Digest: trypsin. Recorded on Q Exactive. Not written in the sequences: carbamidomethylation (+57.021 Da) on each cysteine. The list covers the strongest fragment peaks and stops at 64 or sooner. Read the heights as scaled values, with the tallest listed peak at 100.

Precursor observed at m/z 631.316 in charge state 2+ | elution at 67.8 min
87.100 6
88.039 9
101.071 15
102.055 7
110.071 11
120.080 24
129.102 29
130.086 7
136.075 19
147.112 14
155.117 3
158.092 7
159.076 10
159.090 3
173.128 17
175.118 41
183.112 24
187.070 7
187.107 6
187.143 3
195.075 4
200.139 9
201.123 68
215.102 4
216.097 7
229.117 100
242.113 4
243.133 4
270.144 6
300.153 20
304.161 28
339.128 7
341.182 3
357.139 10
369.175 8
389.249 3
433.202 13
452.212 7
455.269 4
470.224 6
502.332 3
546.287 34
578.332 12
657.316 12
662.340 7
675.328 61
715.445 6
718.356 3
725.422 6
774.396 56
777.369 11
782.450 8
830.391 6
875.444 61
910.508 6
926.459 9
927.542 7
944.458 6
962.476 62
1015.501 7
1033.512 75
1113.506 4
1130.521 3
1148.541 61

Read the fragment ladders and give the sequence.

A precursor at m/z 631.316 with charge 2+ means a neutral mass of 1260.617 Da.

The y series goes from the C-terminus, and its starting value is water plus a proton (19.018):
y1 175.118: +156.100 = R
y2 304.161: +129.043 = E
y3 433.202: +129.041 = E
y4 546.287: +113.085 = L/I
y5 675.328: +129.041 = E
y6 774.396: +99.068 = V
y7 875.444: +101.048 = T
y8 962.476: +87.032 = S
y9 1033.512: +71.036 = A
y10 1148.541: +115.029 = D
Delta (MH+ - last y): 113.08 = L/I

The b-ion series, read from the N-terminus, with a start of 1.007 (one proton):
b2 229.117: +228.110 = maybe D + L/I, or E + V, or M + P; order not shown
b3 300.153: +71.036 = A

The match is the peptide IDASTVEIEER. Its calculated mass is 1260.620 Da. The steps do not tell L from I, so the letters chosen there are not shown by the ladders.

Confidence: confident
Matched peaks: y1 at 175.118; y2 at 304.161; y3 at 433.202; y4 at 546.287; y5 at 675.328; y6 at 774.396; y7 at 875.444; y8 at 962.476; y9 at 1033.512; y10 at 1148.541; b2 at 229.117; b3 at 300.153; y1-NH3 at 158.092; y5-H2O at 657.316; y8-H2O at 944.458; y9-H2O at 1015.501; y10-H2O at 1130.521; b4-H2O at 369.175; b5-H2O at 470.224; a2 at 201.123; internal AS at 159.076; internal DA at 187.070; internal EI at 243.133; imm. D at 88.039; imm. E at 102.055